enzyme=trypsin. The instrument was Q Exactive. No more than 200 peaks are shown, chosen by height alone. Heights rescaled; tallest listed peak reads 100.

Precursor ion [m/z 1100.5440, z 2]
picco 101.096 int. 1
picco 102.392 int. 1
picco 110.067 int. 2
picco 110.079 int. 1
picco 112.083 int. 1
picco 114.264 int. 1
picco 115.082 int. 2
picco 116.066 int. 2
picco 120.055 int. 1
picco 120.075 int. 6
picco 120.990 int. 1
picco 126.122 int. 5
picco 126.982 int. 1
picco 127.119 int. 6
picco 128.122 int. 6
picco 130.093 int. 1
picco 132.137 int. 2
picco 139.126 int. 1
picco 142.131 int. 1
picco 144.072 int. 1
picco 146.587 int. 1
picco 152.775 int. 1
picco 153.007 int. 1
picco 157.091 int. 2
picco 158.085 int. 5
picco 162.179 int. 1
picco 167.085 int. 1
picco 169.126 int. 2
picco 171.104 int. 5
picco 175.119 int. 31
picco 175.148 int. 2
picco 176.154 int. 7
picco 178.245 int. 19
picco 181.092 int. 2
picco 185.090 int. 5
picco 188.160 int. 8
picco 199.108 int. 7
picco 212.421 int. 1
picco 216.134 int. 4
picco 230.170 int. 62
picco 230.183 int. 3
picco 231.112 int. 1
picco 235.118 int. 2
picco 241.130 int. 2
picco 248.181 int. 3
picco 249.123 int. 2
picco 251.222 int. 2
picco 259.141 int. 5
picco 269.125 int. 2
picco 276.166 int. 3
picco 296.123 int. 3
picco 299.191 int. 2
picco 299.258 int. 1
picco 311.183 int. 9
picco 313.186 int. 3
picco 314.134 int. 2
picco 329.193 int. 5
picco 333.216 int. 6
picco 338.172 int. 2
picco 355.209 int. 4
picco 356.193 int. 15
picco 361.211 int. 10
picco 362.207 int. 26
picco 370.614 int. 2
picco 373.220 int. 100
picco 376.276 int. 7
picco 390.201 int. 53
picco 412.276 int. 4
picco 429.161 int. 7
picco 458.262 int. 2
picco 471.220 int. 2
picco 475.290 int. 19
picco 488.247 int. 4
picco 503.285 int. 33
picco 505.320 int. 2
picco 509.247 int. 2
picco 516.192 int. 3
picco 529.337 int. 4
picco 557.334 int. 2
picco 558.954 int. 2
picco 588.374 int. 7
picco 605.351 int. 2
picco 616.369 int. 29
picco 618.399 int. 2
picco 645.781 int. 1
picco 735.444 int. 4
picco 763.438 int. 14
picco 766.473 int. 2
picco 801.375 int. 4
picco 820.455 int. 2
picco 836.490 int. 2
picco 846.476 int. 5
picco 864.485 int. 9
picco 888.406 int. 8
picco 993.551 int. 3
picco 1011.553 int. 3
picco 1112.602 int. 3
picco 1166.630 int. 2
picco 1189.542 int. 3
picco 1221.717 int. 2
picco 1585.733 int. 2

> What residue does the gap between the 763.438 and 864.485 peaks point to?
The distance between the peaks is 101.047, which fits the residue mass of threonine (T), 101.048.

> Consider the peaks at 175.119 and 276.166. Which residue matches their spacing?
The match is threonine (T): gap 101.047, residue mass 101.048.

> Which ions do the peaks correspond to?
175.119 [y1]; 276.166 [y2]; 373.220 [y3]; 488.247 [y4]; 801.375 [y7]; 888.406 [y8]; 1189.542 [y11]; 390.201 [b1]; 503.285 [b2]; 616.369 [b3]; 763.438 [b4]; 864.485 [b5]; 1011.553 [b6]; 1112.602 [b7]; 259.141 [y2-NH3]; 355.209 [y3-H2O]; 356.193 [y3-NH3]; 471.220 [y4-NH3]; 846.476 [b5-H2O]; 993.551 [b6-H2O]; 362.207 [a1]; 475.290 [a2]; 588.374 [a3]; 735.444 [a4]; 836.490 [a5]; 185.090 [int. SP]; 199.108 [int. PT]; 231.112 [int. FT-H2O]; 249.123 [int. FT]; 296.123 [int. ESP-H2O]; 314.134 [int. ESP]; 429.161 [int. PSED]; 230.170 [cleaved tag]; 126.122 [reporter ion]; 127.119 [reporter ion]; 128.122 [reporter ion]

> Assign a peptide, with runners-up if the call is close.
[+229.1629]-C[+57.0215]LLFTFTAESPSEDPTR
Match probability: 99%
Other contenders: none found

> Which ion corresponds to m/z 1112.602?
Peak m/z 1112.602 -> b7: the first 7 residues (CLLFTFT), charge 1+.

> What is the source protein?
Coagulation factor XI (F11, P03951), residues 56 to 72.